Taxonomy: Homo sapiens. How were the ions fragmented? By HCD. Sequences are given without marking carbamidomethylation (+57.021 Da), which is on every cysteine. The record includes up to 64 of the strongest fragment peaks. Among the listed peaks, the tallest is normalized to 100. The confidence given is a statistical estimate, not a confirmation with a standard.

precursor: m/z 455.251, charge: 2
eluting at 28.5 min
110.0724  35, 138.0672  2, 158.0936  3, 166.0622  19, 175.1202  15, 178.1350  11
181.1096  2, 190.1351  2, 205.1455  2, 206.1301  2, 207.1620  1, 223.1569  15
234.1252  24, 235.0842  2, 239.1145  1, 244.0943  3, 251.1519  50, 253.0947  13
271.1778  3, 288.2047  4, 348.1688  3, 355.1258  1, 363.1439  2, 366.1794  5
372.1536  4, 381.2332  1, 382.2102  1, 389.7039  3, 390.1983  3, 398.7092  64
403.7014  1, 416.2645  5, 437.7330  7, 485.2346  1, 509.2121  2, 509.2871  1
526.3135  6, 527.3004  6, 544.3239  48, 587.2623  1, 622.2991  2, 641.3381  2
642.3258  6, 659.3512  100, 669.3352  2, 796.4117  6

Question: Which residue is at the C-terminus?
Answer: It is arginine (R).

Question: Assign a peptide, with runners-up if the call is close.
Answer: LHDQQLR
P(correct): 0.99

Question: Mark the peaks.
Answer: {"immonium H": 110.0724, "y_1-NH3": 158.0936, "y_1": 175.1202, "a_2": 223.1569, "internal-DQ": 244.0943, "b_2": 251.1519, "internal-HD": 253.0947, "y_2-NH3": 271.1778, "y_2": 288.2047, "b_3-H2O": 348.1688, "b_3": 366.1794, "internal-DQQ": 372.1536, "y_6-H2O^2": 389.7039, "y_6-NH3^2": 390.1983, "y_6^2": 398.7092, "y_3": 416.2645, "internal-HDQQ": 509.2121, "y_4-H2O": 526.3135, "y_4-NH3": 527.3004, "y_4": 544.3239, "b_5": 622.2991, "y_5-H2O": 641.3381, "y_5-NH3": 642.3258, "y_5": 659.3512, "y_6": 796.4117}

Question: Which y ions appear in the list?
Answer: y1, y2, y3, y4, y5 and y6.

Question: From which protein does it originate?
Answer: Vimentin-type intermediate filament-associated coiled-coil protein (VMAC, Q2NL98), residues 46 to 52.

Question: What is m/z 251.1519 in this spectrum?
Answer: m/z 251.1519, ion b_2, the first 2 residues (LH), charge 1+.

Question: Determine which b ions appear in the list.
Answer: b2, b3 and b5.